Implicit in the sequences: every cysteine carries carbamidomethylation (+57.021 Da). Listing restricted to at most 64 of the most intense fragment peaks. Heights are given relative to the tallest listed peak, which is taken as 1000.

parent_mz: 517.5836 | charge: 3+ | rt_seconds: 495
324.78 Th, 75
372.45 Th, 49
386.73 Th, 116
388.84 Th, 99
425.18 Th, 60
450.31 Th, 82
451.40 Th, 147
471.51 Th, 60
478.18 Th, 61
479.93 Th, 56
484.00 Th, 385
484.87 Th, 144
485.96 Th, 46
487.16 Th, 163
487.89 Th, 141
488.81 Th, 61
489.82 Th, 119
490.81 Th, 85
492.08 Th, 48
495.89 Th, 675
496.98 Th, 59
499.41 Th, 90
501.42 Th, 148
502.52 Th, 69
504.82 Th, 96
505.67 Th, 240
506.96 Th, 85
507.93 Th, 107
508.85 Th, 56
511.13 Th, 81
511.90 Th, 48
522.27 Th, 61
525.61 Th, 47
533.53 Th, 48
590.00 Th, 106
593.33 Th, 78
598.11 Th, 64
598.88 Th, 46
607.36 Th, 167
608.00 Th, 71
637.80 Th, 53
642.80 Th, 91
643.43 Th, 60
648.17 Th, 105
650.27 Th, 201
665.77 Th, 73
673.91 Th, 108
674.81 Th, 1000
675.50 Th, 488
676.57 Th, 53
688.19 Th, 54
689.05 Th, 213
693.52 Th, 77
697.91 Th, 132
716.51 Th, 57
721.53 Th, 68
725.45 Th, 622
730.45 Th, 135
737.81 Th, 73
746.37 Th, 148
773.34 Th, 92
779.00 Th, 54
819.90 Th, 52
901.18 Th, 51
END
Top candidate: RSERNEEGAPSYR (confidence 0.99)
Matched intensity: 16% | Order taken from the database: S2-E3, R4-N5, Y12-R13
Labelled peaks: 425.18 is y3, 522.27 is y4, 593.33 is y5, 650.27 is y6, 590.00 is y10(2+), 697.91 is y12(2+), 643.43 is b5, 386.73 is b6(2+), 451.40 is b7(2+), 479.93 is b8(2+), 607.36 is b11(2+), 689.05 is b12(2+) or y12-18(2+)

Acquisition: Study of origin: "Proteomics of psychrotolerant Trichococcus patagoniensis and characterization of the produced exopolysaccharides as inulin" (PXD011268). The origin of the sample is Trichococcus patagoniensis. The sample: strain: DSM 18806T; material: cells; treatment: growth at 0 °C; extract: French press lysate, in-gel tryptic digest; fraction: gel slice d. Enzyme: trypsin. Instrument: LTQ Orbitrap, CID. Expect fragment mass errors of up to 0.5 m/z.